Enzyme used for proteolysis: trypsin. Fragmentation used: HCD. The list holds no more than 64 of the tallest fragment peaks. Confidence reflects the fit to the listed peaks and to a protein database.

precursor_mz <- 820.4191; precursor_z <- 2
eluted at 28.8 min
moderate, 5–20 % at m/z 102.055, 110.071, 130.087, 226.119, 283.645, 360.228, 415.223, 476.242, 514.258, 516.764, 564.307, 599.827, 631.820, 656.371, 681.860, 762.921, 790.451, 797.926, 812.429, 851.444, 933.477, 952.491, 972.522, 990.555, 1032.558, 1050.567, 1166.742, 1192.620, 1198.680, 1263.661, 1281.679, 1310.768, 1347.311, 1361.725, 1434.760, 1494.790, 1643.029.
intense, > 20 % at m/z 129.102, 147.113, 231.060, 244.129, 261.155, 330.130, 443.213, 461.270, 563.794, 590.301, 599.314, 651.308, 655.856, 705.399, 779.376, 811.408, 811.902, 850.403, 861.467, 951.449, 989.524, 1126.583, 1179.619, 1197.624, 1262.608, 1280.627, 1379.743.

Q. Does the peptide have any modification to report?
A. Affirmative: deamidation on N1.

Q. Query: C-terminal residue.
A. Lysine (K)

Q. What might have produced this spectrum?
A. N[Deamidated]DVLAHQATVETVNK
Match confidence: 0.99

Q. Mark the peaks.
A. 147.113 (y1); 261.155 (y2); 360.228 (y3); 461.270 (y4); 861.467 (y8); 989.524 (y9); 1126.583 (y10); 563.794 (y10(2+)); 1197.624 (y11); 599.314 (y11(2+)); 655.856 (y12(2+)); 705.399 (y13(2+)); 231.060 (b2); 330.130 (b3); 443.213 (b4); 651.308 (b6); 779.376 (b7); 850.403 (b8); 951.449 (b9); 1280.627 (b12); 129.102 (y1-H2O); 130.087 (y1-NH3); 244.129 (y2-NH3); 1179.619 (y11-H2O); 590.301 (y11-H2O(2+)); 516.764 (b10-H2O(2+)); 1262.608 (b12-H2O); 811.408 (p-H2O(2+)); 811.902 (p-NH3(2+)); 102.055 (immonium E); 110.071 (immonium H)

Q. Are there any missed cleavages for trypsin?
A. No, none.

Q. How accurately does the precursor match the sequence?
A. theoretical_mz=820.4179; error=+1.4 ppm.

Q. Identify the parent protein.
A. Microtubule-actin cross-linking factor 1, isoforms 6/7 (MACF1, O94854), residues 2398 to 2412.

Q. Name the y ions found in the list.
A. y1, y2, y3, y4, y8, y9, y10, y11, y12 and y13.